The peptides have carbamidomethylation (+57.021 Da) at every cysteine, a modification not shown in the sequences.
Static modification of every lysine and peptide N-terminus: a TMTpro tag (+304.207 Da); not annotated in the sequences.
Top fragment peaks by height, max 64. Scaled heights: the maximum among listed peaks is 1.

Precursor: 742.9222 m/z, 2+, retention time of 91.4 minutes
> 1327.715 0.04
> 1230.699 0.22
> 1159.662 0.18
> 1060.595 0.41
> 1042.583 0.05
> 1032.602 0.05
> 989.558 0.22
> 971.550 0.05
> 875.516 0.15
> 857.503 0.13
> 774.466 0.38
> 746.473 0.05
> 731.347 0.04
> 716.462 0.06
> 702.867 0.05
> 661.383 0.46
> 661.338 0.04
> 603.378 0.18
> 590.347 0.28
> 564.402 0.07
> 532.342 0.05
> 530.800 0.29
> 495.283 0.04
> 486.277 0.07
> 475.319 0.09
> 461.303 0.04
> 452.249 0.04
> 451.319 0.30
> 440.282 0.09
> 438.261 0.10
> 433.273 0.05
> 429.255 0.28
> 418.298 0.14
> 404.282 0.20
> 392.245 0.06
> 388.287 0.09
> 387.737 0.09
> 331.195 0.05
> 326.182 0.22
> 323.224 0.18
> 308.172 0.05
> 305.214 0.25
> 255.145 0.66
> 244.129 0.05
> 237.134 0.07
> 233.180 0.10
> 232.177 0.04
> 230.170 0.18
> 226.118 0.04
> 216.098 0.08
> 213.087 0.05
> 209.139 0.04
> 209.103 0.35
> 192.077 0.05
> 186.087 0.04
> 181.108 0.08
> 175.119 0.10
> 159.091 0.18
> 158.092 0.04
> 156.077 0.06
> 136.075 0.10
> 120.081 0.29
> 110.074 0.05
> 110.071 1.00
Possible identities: {"VADALTNAVAHV": 0.99}
Mods: only the fixed ones | Calculated monoisotopic mass: 1483.8319 Da | Mass error: -1.4 ppm | Intensity explained: 60% | Bonds covered: 10 of 11 | Protein match: Hemoglobin subunit alpha (HBA1, P69905) | Neutral mass: 1483.830 Da | Residues the ladder does not order: H11-V12
Interpreted peaks: 110.071 (imm(H)), 255.145 (y(2)), 661.383 (b(4)), 1060.595 (b(8)), 774.466 (b(5)), 209.103 (internal-AH), 590.347 (b(3)), 305.214 (intact tag), 326.182 (y(3)), 989.558 (b(7)), 1230.699 (b(10)), 404.282 (b(1)), 1159.662 (b(9)), 875.516 (b(6)), 857.503 (b(6)-H2O), 475.319 (b(2)), 181.108 (internal-AH-CO), 216.098 (internal-TN), 237.134 (y(2)-H2O), 1042.583 (b(8)-H2O), 971.550 (b(7)-H2O), 308.172 (y(3)-H2O), 746.473 (a(5)), 1032.602 (a(8)), 158.092 (internal-NA-CO), 186.087 (internal-NA)

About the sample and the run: The sample analysed here came from Homo sapiens. Digestion protease: trypsin. Measured on Orbitrap Exploris 480 (HCD).